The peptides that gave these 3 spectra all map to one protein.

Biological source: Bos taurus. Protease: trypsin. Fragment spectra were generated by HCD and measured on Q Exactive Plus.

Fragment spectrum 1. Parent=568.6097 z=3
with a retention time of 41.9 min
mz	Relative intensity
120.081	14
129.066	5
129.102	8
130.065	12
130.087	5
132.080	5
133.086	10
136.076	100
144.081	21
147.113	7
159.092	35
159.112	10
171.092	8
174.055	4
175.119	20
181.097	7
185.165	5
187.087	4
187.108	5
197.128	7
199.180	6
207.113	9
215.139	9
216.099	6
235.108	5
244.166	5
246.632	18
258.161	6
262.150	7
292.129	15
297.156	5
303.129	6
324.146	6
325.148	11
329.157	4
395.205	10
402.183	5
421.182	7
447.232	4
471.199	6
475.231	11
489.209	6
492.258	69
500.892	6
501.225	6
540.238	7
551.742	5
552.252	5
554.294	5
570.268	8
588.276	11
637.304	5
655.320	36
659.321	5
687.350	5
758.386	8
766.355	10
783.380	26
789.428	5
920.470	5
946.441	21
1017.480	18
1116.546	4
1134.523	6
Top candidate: VSSGAWVAYQYPGYR (prob. 0.99)
Peak annotations: 136.076 = imm Y | 492.258 = y4+ | 655.320 = y5+ | 159.092 = imm W | 783.380 = y6+ | 946.441 = y7+ | 175.119 = y1+ | 1017.480 = y8+ | 246.632 = y4++ | 292.129 = internal YQ | 588.276 = b6+ | 475.231 = y4-NH3+ | 395.205 = y3+ | 766.355 = y6-NH3+ | 159.112 = a2+ | 207.113 = internal AY-CO | 758.386 = b8+ | 570.268 = b6-H2O+ | 303.129 = internal SSGA | 216.099 = internal SGA | 187.108 = b2+ | 687.350 = b7+ | 129.066 = internal GA | 235.108 = internal AY | 1116.546 = y9+

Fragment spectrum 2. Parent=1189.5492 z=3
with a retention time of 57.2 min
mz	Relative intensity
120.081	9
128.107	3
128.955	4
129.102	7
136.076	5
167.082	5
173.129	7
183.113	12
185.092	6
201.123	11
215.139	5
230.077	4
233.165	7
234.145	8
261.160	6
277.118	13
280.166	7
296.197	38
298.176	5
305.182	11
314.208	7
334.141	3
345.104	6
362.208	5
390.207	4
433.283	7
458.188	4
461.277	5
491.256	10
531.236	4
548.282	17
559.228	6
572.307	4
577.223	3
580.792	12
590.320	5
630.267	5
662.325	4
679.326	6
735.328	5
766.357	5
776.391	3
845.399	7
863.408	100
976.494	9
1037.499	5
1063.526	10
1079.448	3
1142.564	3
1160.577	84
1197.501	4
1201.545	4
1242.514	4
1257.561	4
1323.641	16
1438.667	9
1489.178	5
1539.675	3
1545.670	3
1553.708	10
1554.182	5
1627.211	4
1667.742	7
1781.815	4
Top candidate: VTLFEGENFQGC(+57.02)KFELNDDYPSLPSMGWASK (prob. 0.99)
Peak annotations: 863.408 = y8+ | 1160.577 = y11+ | 296.197 = b3-H2O+ | 548.282 = y5+ | 1323.641 = y12+ | 277.118 = internal FE | 580.792 = y11++ | 183.113 = b2-H2O+ | 201.123 = b2+ | 305.182 = y3+ | 1063.526 = y10+ | 1553.708 = y14+ | 976.494 = y9+ | 120.081 = imm F | 1438.667 = y13+ | 234.145 = y2+ | 433.283 = a4+ | 280.166 = internal PSL-H2O | 129.102 = y1-H2O+ | 173.129 = a2+ | 845.399 = y8-H2O+ | 233.165 = internal LF-CO | 314.208 = b3+ | 1667.742 = y15+ | 185.092 = internal PS | 261.160 = internal LF | 679.326 = y6+ | 345.104 = internal NDD | 215.139 = internal TL | 630.267 = internal PSMGWA | 167.082 = internal PS-H2O | 766.357 = y7+ | 136.076 = imm Y | 298.176 = internal PSL | 590.320 = b5+ | 461.277 = b4+ | 362.208 = internal TLF | 1037.499 = b9+ | 230.077 = internal ND | 1627.211 = y28++ | 458.188 = internal LNDD | 1201.545 = y21++ | 662.325 = y12++ | 572.307 = b5-H2O+ | 334.141 = internal FEG | 1142.564 = y11-H2O+ | 776.391 = b7+

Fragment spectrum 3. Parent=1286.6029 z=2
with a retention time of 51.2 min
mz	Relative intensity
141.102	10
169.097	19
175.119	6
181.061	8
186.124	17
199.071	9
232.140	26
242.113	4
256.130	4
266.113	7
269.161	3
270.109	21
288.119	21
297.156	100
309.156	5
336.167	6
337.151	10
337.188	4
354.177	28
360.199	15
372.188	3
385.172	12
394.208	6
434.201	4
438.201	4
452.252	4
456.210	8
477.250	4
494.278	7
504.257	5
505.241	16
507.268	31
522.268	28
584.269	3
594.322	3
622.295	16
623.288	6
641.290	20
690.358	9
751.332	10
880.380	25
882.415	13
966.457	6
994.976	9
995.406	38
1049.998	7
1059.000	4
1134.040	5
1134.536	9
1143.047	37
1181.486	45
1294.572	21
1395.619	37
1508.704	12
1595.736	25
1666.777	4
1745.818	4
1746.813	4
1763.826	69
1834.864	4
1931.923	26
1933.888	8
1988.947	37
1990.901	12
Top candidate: (+42.01)-SSAPAQGPAPASLTLWDEEDFQGR (prob. 0.99)
Peak annotations: 297.156 = internal PAQ | 1763.826 = y15+ | 1181.486 = y9+ | 995.406 = y8+ | 1143.047 = y21++ | 1988.947 = y18+ | 1395.619 = y11+ | 507.268 = y4+ | 522.268 = internal PAQGPA | 354.177 = internal PAQG | 1931.923 = y17+ | 232.140 = y2+ | 1595.736 = y13+ | 880.380 = y7+ | 1294.572 = y10+ | 288.119 = b3+ | 270.109 = b3-H2O+ | 641.290 = b7+ | 169.097 = internal AP | 622.295 = y5+ | 360.199 = y3+ | 882.415 = y15++ | 1508.704 = y12+ | 385.172 = b4+ | 751.332 = y6+ | 141.102 = internal AP-CO | 1134.536 = y21-NH3++ | 994.976 = y18++ | 199.071 = b2-H2O+ | 1933.888 = b19-NH3+ | 456.210 = b5+ | 1049.998 = y19-H2O++ | 966.457 = y17++ | 175.119 = y1+ | 1134.040 = y21-H2O++ | 1666.777 = y14+ | 1746.813 = y15-NH3+ | 438.201 = b5-H2O+ | 1059.000 = y19++ | 337.188 = internal PAPA | 1834.864 = y16+ | 256.130 = internal SAP | 1745.818 = y15-H2O+ | 584.269 = b6+

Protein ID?
Beta-crystallin A2 (CRYBA2, P26444).

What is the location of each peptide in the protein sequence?
SSAPAQGPAPASLTLWDEEDFQGR (2-25), VTLFEGENFQGCKFELNDDYPSLPSMGWASK (108-138), VSSGAWVAYQYPGYR (145-159).

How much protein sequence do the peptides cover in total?
The protein has 197 residues and they cover 70 of them (36%).